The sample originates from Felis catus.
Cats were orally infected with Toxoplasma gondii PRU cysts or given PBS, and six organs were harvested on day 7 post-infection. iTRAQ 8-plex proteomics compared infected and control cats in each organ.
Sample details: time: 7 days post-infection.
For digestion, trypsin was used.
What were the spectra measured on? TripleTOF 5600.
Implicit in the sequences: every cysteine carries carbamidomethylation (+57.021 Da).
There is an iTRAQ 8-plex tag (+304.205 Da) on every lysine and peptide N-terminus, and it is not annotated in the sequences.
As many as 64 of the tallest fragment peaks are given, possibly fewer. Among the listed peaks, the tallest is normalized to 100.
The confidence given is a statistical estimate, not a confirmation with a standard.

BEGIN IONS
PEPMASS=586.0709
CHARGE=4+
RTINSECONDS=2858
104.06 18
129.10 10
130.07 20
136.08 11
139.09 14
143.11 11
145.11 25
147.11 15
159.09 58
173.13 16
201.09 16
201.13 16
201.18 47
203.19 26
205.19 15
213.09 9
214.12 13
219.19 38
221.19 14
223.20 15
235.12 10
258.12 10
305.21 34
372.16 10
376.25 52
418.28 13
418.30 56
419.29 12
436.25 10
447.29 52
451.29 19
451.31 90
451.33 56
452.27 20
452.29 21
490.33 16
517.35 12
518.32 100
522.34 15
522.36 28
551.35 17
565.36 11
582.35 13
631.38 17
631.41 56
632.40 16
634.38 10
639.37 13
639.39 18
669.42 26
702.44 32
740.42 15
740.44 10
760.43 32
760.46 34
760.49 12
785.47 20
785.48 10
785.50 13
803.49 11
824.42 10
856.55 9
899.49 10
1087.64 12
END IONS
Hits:
* AAALATVNAWAEQTGMK (confidence 99%)
Elemental formula: C89[13C]14H169N27[15N]2O30S
Calculated monoisotopic mass: 2340.2721 Da
Precursor error: -7.5 ppm
Explained intensity: 41%
Bonds covered: 11 of 16
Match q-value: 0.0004
From protein: TOG domain-containing protein (CKAP5, A0ABI7XVF3)
Precursor neutral mass: 2340.254 Da
Annotated peaks: 518.32 = b3+, 451.31 = y1+, 159.09 = imm. W, 631.41 = b4+, 447.29 = b2+, 376.25 = b1+, 305.21 = whole tag, 702.44 = b5+, 639.39 = y3+, 104.06 = imm. M, 490.33 = a3+, 740.42 = y4+, 582.35 = y2+, 419.29 = a2+, 1087.64 = b9+, 803.49 = b6+, 785.48 = b6-H2O+